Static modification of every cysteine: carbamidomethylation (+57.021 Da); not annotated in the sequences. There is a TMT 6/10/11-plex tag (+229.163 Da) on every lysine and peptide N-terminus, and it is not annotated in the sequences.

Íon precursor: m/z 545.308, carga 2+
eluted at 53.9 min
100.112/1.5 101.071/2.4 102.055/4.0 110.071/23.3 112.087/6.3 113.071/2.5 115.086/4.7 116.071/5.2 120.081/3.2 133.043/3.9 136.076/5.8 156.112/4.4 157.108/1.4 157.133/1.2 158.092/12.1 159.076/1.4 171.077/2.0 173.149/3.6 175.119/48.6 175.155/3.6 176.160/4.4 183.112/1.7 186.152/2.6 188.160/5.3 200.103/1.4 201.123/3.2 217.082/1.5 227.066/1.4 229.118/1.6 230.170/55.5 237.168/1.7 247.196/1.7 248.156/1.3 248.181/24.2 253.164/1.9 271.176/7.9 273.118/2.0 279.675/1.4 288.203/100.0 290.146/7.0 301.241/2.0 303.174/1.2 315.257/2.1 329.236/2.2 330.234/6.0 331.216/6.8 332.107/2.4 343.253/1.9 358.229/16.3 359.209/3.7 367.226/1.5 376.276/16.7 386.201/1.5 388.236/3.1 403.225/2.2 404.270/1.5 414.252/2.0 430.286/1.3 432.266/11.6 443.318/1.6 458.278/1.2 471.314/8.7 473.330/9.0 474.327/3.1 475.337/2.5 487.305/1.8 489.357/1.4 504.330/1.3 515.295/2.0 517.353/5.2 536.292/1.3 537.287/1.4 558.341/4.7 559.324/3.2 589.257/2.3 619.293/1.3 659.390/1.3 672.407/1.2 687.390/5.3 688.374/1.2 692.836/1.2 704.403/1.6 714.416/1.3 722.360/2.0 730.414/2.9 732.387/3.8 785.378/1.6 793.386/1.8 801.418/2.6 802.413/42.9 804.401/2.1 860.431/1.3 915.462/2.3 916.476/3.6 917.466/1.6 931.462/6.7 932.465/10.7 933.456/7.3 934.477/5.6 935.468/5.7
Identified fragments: y1 +R at 175.119 | y2 +L at 288.203 | y3 +D at 403.225 | y6 +ISE at 732.387 | b1 +Q at 358.229 | b2 +I at 471.314 | b3 +S at 558.341 | b4 +E at 687.390 | b5 +D at 802.413 | y1-H2O at 157.108 | y1-NH3 at 158.092 | y2-NH3 at 271.176 | y3-NH3 at 386.201 | b5-NH3 at 785.378 | a1 at 330.234 | a2 at 443.318 | a4 at 659.390 | internal-IS-H2O at 183.112 | internal-IS at 201.123 | internal-SE at 217.082 | internal-DL at 229.118 | internal-SED at 332.107 | Q immonium at 101.071 | E immonium at 102.055 | R-NH3 immonium at 112.087 | tag ion at 230.170
Proposed peptide: QISEDLR (good)
Formula: C43[13C]4H81N12[15N]O16
Calculated mass: 1088.6029 Da
Measured neutral mass: 1088.601 Da
Order not fixed by the main ion series: none

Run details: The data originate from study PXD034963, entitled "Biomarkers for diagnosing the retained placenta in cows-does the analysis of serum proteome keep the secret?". Taxonomy: Bos taurus. The sample: material: serum; time: 12-24 h after calving; mixed groups: retained placenta and physiologic puerperium samples plus pooled internal standard. Proteins were digested with trypsin. Mass spectrometer used: Q Exactive.